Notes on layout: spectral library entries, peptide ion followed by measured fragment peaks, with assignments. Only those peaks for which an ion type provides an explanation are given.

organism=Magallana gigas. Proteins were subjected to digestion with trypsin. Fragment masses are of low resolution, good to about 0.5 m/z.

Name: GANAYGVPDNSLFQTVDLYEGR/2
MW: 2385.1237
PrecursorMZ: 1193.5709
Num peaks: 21
361.27 6 y3
524.32 17 y4
525.31 5 y4 13C
615.26 17 b7-H2O
616.28 47 b7-NH3
617.27 23 b7-NH3 13C
633.32 27 b7
634.33 12 b7 13C
637.35 15 y5
638.39 7 y5 13C
752.39 27 y6
851.46 9 y7
852.40 5 y7 13C
952.49 18 y8
1080.42 18 y9
1159.56 8 b12
1227.57 9 y10
1427.65 7 y12
1541.78 9 y13
1634.76 10 b16
1753.95 100 y15
Chance of being right: 0.99

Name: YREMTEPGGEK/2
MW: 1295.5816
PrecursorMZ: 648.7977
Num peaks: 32
258.21 5 y2-H2O
303.20 3 b2-NH3
320.24 2 b2
333.20 3 y3
341.23 10 b5^2+
390.26 4 y4
449.22 2 b3
469.27 11 y5-H2O
487.27 83 y5
488.30 14 y5 13C
580.31 4 b4
598.30 5 y6-H2O
639.55 45 precursor-H2O^2+
663.30 2 b5-H2O
681.31 6 b5
682.42 2 b5 13C
717.28 5 y7
782.34 8 a6
792.35 3 b6-H2O
810.35 100 b6
811.35 33 b6 13C
848.37 4 y8
849.38 2 y8 13C
959.48 2 y9-H2O
964.43 4 b8
965.46 2 b8 13C
977.40 8 y9
978.38 3 y9 13C
1021.47 8 b9
1022.45 3 b9 13C
1150.46 18 b10
1151.50 9 b10 13C
Chance of being right: 0.99

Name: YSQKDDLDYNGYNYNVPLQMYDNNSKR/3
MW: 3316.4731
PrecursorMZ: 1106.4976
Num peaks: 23
578.33 13 y9^2+
618.30 35 y5
683.28 40 y11^2+
737.34 9 b6
790.07 15 y13^2+
871.63 14 y14^2+
896.52 32 y7
897.61 10 y7 13C
965.45 29 b8
966.46 16 b8 13C
977.14 46 b16^2+
1009.92 9 y16^2+
1027.55 11 y8
1095.64 53 y18^2+
1138.49 9 y9-NH3
1155.53 12 y9
1177.33 71 y19^2+
1291.44 30 y21^2+
1365.67 100 y11
1366.75 73 y11 13C
1406.55 38 y23^2+
1464.61 13 b24^2+ or y12
1577.96 12 y26^2+
Chance of being right: 0.99

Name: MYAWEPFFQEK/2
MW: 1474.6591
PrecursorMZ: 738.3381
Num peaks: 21
258.26 4 y2-H2O
267.20 10 a2
295.19 10 b2
366.26 21 b3
524.22 13 a4
551.34 5 y4
552.26 12 b4
653.26 9 a5
663.23 7 b5-H2O
681.27 31 b5
682.12 9 b5 13C
729.23 35 precursor-H2O^2+
795.44 100 y6
796.49 28 y6 13C
924.46 54 y7
925.44 27 b7
1072.54 5 b8
1110.55 35 y8
1111.55 16 y8 13C
1181.57 41 y9
1329.69 5 b10
Chance of being right: 0.99

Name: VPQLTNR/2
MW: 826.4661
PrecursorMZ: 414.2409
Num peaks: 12
197.16 3 b2
307.41 10 y5-H2O^2+ or b3-H2O
316.38 3 y5^2+
364.94 100 y6^2+
390.35 6 y3
438.31 2 b4
503.34 8 y4
504.35 2 y4 13C
631.44 14 y5
632.41 4 y5 13C
728.46 2 y6
729.46 1 y6 13C
Chance of being right: 0.99